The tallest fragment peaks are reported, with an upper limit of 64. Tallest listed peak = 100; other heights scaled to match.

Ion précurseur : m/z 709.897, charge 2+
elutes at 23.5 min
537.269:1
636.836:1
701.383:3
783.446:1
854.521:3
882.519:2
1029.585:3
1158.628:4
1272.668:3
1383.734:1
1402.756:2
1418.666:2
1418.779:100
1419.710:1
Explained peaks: {"1418.78": "precursor", "1158.63": "b10", "1272.67": "b11", "1029.59": "b9", "701.38": "precursor-NH3^2", "854.52": "a8", "882.52": "b8", "636.84": "b11^2", "783.45": "b7", "537.27": "y4"}
Likeliest peptide: SKRPTVNVFENK
Estimated confidence: probable, 90%
PTMs: none
Elemental formula: C62H103N19O19
Monoisotopic mass: 1417.7678 Da
Explained intensity: 96%
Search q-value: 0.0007
Cleavage: one end was not made by the enzyme
Residues the ladder does not order: S1-N7

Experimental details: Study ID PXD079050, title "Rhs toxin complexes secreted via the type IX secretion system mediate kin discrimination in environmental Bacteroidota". Organism of origin: Chryseobacterium nematophagum. The sample: material: culture supernatant (secreted proteins); genotype: wild type; time: overnight culture; extract: TCA precipitation. The proteins were cleaved with trypsin. Instrument for these spectra: timsTOF HT.